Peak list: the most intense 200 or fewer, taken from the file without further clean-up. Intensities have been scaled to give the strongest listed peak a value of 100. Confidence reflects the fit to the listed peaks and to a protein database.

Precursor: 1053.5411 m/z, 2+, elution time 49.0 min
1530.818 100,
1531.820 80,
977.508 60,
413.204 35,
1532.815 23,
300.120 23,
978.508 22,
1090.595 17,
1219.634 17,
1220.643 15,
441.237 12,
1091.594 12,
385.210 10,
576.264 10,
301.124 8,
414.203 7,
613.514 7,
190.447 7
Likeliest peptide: (fo)-GVDLYPTLELPVGETATFR
Reliability: 40%
Alternatives: something unlisted - 60%
Neutral mass: 2105.068 Da
Peak annotations:
300.120 b3
301.124 b3 iso1
385.210 a4
413.204 b4
441.237 int(PTLE)
576.264 b5
977.508 y9
978.508 y9 iso1
1090.595 y10
1091.594 y10 iso1
1219.634 y11
1220.643 y11 iso1
1530.818 y14
1531.820 y14 iso1
1532.815 y14 iso2

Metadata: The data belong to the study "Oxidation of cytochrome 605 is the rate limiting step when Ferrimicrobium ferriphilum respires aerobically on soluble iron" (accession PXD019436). Sample from Ferrimicrobium acidiphilum DSM 19497. Sample conditions: strain: DSM 19497; material: cells. The protein sample was treated with trypsin for digestion. Spectra were acquired by HCD fragmentation; the instrument was Orbitrap Fusion.